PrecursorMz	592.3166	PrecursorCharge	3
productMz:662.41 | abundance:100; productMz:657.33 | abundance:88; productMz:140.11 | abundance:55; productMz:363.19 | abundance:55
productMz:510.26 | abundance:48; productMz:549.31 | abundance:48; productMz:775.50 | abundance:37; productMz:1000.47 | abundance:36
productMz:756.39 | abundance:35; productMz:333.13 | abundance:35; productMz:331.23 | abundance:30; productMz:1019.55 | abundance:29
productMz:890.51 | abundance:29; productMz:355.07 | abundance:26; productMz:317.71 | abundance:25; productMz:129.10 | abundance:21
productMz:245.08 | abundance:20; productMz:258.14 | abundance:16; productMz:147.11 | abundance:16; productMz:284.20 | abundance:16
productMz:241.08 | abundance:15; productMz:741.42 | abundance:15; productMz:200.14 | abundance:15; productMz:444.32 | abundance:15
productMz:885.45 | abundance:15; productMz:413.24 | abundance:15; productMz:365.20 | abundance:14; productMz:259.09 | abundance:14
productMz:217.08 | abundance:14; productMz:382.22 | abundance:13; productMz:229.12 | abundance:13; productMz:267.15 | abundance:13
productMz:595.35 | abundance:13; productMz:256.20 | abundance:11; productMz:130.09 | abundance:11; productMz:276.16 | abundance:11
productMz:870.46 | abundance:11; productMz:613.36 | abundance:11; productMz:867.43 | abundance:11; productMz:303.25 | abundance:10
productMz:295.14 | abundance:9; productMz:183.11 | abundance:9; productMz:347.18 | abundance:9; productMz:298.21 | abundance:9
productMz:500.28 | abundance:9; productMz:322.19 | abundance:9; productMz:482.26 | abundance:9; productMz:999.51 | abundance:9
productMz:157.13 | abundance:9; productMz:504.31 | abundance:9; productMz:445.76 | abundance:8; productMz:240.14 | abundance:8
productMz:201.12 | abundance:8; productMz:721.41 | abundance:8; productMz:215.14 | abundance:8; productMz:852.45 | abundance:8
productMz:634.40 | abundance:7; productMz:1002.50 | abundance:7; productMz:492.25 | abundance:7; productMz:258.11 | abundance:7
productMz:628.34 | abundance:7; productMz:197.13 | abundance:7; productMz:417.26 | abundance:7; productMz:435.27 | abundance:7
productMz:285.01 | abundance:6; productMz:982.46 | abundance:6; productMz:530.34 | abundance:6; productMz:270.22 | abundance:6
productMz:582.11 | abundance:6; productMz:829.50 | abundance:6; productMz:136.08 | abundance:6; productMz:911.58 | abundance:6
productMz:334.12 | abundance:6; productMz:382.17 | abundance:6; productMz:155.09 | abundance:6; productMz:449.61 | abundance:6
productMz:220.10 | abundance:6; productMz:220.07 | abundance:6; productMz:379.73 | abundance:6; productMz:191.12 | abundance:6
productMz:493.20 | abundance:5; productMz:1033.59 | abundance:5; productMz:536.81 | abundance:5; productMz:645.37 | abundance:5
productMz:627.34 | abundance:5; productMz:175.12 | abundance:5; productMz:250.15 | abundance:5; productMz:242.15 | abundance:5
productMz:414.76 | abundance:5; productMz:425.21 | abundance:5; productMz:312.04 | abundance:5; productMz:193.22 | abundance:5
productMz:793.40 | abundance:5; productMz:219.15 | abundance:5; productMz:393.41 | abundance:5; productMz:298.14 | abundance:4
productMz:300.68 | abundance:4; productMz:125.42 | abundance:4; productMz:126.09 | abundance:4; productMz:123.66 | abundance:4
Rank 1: NIHK(prop)LLDEVFFSEK
Certainty: very likely
Alternative assignments: none close
Modifications: propionylation on K4
Molecular formula: C83H127N19O24
Monoisotopic mass: 1773.9301 Da
Mass error: -1.2 ppm
Bonds covered: 11 of 13
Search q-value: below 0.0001
Protein match: Proteasome subunit alpha type-4 (PSMA4, P25789)
Protein positions: 51-64
Organism: Homo sapiens
Precursor neutral mass: 1773.928 Da
Peaks accounted for: {"y1-H2O": 129.10, "y1-NH3": 130.09, "y1": 147.11, "a2": 200.14, "int(LD-CO)": 201.12, "int(SE)": 217.08, "int(LD)": 229.12, "int(DE)": 245.08, "y2-H2O": 258.14, "int(FF-CO)": 267.15, "int(K(prop)L-CO)": 270.22, "y2": 276.16, "int(FF)": 295.14, "int(K(prop)L)": 298.21, "int(HK(prop))": 322.19, "b3-H2O": 347.18, "y3": 363.19, "b3": 365.20, "b6-NH3++": 379.73, "int(IHK(prop))": 435.27, "b7++": 445.76, "y4-H2O": 492.25, "y4": 510.26, "b4": 549.31, "a5": 634.40, "b5-NH3": 645.37, "y5": 657.33, "b5": 662.41, "y6": 756.39, "y7-H2O": 867.43, "y7": 885.45, "b7": 890.51, "y8-H2O": 982.46, "y8": 1000.47, "b8": 1019.55}

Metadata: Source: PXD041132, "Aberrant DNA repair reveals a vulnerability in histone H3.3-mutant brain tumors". The origin of the sample is Homo sapiens. Experimental condition: strain: U2OS; material: cells (histone gel bands from total extract). Protease: trypsin. The instrument was Q Exactive HF, and the fragmentation method was HCD.